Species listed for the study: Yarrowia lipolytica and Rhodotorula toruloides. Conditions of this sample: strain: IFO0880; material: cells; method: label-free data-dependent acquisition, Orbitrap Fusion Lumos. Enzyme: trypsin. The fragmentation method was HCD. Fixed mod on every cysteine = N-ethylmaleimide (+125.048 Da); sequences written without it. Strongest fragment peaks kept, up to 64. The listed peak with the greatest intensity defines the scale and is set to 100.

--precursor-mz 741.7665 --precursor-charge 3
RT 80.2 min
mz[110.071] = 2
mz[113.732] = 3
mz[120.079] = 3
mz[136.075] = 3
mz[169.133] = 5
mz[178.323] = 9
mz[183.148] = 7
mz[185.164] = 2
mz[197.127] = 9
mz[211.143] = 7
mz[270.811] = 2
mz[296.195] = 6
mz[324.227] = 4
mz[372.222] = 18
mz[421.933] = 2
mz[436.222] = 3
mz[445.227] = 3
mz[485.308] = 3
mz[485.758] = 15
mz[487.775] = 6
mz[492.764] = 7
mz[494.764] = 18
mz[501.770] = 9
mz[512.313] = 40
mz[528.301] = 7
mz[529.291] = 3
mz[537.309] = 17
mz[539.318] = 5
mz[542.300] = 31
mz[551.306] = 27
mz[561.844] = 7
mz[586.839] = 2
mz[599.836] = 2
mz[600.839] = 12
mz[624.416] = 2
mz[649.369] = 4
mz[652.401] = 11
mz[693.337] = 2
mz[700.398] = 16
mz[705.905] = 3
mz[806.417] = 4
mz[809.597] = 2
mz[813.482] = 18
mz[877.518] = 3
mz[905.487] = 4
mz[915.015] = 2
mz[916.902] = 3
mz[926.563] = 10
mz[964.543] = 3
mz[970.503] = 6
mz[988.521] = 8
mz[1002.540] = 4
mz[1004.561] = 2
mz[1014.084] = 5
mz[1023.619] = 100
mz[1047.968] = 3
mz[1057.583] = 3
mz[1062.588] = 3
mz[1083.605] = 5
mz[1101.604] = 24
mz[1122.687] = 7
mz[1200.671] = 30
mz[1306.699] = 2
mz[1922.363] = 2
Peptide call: VPVVGGHSGPTIVPLLSQLPAGK
Estimated confidence: confident, 99%
Modifications: none; Chemical formula: C102H171N27O28; Calculated monoisotopic mass: 2222.2787 Da; Mass error: -0.5 ppm; Backbone bonds with an ion: 11 of 22; Neutral mass: 2222.278 Da; Stretches of unproven order: V1-P2, G5-T11, S17-Q18, P20-K23
Labelled peaks: {"110.071": "imm(H)", "169.133": "a2+", "183.148": "int. PL-CO", "197.127": "b2+", "211.143": "int. PL", "296.195": "b3+", "324.227": "int. PLL", "372.222": "y4+", "485.308": "y5+", "485.758": "b11-H2O++", "494.764": "b11++", "512.313": "y10++", "539.318": "int. PLLSQ", "542.300": "b12-H2O++", "551.306": "b12++", "561.844": "y11++", "600.839": "b13++", "649.369": "b14++", "652.401": "int. PLLSQL", "700.398": "y7+", "705.905": "b15++", "813.482": "y8+", "915.015": "y19++", "926.563": "y9+", "964.543": "y20++", "970.503": "b11-H2O+", "988.521": "b11+", "1014.084": "y21++", "1023.619": "y10+", "1101.604": "b12+", "1122.687": "y11+", "1200.671": "b13+"}